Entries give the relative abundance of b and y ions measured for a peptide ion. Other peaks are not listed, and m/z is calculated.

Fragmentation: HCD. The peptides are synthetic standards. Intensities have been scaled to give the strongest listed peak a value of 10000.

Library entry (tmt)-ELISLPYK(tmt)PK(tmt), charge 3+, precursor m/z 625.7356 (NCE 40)
359.213/4600 <b1>
376.276/1500 <y1>
415.797/600 <y3(2+)>
472.297/4500 <b2>
473.328/10000 <y2>
497.328/300 <y4(2+)>
545.855/4299 <y5(2+)>
585.381/3501 <b3>
602.397/700 <y6(2+)>
645.913/800 <y7(2+)>
672.413/5498 <b4>
701.939/1400 <b8(2+)>
702.455/1300 <y8(2+)>
758.997/400 <y9(2+)>
785.497/2900 <b5>
830.586/700 <y3>
882.550/200 <b6>
993.650/500 <y4>
1045.613/500 <b7>
1090.703/2900 <y5>
1203.786/300 <y6>
1290.819/400 <y7>
1403.903/100 <y8>

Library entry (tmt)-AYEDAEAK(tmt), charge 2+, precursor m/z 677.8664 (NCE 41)
301.207/8799 <b1>
376.276/4500 <y1>
447.313/6699 <y2>
464.271/2000 <b2>
576.355/1200 <y3>
593.313/5200 <b3>
647.393/6499 <y4>
708.340/10000 <b4>
762.419/2200 <y5>
779.377/5000 <b5>
891.462/1400 <y6>
908.420/5000 <b6>
979.457/1801 <b7>
1054.525/1899 <y7>

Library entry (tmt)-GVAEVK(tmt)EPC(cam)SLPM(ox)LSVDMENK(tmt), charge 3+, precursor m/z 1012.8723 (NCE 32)
287.192/1578 <b1>
376.276/5264 <y1>
386.260/2106 <b2>
457.297/1053 <b3>
490.319/3948 <y2>
521.837/2106 <b6(2+)>
586.358/8945 <b7(2+)>
619.361/2106 <y3>
634.884/789 <b8(2+)>
685.408/2106 <b5>
704.854/789 <y10(2+)>
714.900/3420 <b9(2+)>
750.402/5527 <y4>
758.416/10000 <b10(2+)>
814.958/9473 <b11(2+)>
863.484/1316 <b12(2+)>
865.429/4736 <y5>
937.002/789 <b13(2+)>
964.497/2368 <y6>
1042.666/1578 <b6>
1051.529/3948 <y7>
1164.613/2368 <y8>
1171.709/3684 <b7>
1408.701/3948 <y10>
1515.824/789 <b10>
1628.908/1316 <b11>

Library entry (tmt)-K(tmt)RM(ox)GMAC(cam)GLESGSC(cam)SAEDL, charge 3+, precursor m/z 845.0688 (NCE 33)
132.102/5864 <y1>
247.129/10000 <y2>
372.268/345 <b2(2+)>
376.171/1379 <y3>
447.209/690 <y4>
575.335/690 <b6(2+)>
587.428/690 <b1>
655.351/690 <b7(2+)>
683.862/1035 <b8(2+)>
740.404/4138 <b9(2+)>
804.925/8965 <b10(2+)>
848.441/3447 <b11(2+)>
876.952/4482 <b12(2+)>
920.468/4138 <b13(2+)>
1000.483/1724 <b14(2+)>
1043.999/1035 <b15(2+)>
1079.518/2069 <b16(2+)>
1144.039/690 <b17(2+)>